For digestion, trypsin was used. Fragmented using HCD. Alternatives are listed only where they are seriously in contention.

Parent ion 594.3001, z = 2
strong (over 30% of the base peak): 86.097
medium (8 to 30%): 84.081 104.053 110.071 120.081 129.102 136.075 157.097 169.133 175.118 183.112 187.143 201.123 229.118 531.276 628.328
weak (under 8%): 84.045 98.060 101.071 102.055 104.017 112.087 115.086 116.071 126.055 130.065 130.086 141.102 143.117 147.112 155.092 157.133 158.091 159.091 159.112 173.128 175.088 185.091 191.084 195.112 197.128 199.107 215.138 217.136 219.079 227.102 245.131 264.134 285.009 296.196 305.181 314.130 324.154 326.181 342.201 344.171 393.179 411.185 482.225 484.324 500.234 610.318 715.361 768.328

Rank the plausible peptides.
  LDLMSPPESAK	0.99

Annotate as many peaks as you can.
imm. L/I (86.10) | b2 (229.12) | a2 (201.12) | y6 (628.33) | internal SP-CO (157.10) | y5 (531.28) | y1-H2O (129.10) | imm. K-NH3 (84.08) | imm. M (104.05) | y1 (147.11) | y3 (305.18) | internal LM-CO (217.14) | internal SP (185.09) | imm. E-H2O (84.05) | internal PPE (324.15) | internal PE (227.10) | y1-NH3 (130.09) | imm. E (102.06) | b3 (342.20) | internal SPPE (411.19) | y7 (715.36) | internal PP (195.11) | internal MS (219.08) | y6-H2O (610.32) | internal MS-CO (191.08) | internal PE-CO (199.11) | internal PPESA (482.23) | internal LM (245.13)

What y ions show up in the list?
y1, y3, y5, y6 and y7.

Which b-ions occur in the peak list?
b2 and b3.

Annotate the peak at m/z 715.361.
m/z 715.361 corresponds to y7, i.e. the last 7 residues (SPPESAK), charge 1+.